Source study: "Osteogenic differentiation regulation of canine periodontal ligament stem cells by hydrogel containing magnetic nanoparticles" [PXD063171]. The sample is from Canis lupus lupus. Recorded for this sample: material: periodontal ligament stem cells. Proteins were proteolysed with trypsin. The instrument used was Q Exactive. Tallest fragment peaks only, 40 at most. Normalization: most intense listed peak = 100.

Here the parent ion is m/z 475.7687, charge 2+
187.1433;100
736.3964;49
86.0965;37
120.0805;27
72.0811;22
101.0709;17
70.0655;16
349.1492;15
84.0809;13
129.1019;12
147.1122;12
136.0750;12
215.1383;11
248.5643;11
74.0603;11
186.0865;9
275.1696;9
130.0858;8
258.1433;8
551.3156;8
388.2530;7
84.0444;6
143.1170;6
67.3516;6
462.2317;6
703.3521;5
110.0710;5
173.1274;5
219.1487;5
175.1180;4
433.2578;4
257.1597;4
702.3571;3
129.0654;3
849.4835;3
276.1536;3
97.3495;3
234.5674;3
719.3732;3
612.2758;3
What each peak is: 147.1122 [y1 +K], 275.1696 [y2 +Q], 388.2530 [y3 +L], 551.3156 [y4 +Y], 736.3964 [y6 +GQ], 849.4835 [y7 +L], 215.1383 [b2 +TL], 129.1019 [y1-H2O], 130.0858 [y1-NH3], 257.1597 [y2-H2O], 258.1433 [y2-NH3], 719.3732 [y6-NH3], 74.0603 [a1], 187.1433 [a2], 186.0865 [int GQ], 349.1492 [int GQY], 462.2317 [int LGQY], 84.0444 [imm. Q-NH3], 84.0809 [imm. K-NH3], 86.0965 [imm. L/I], 101.0709 [imm. Q], 136.0750 [imm. Y]
First choice: TLGQYLQK, firm
Modifications: none; Explained intensity: 73%; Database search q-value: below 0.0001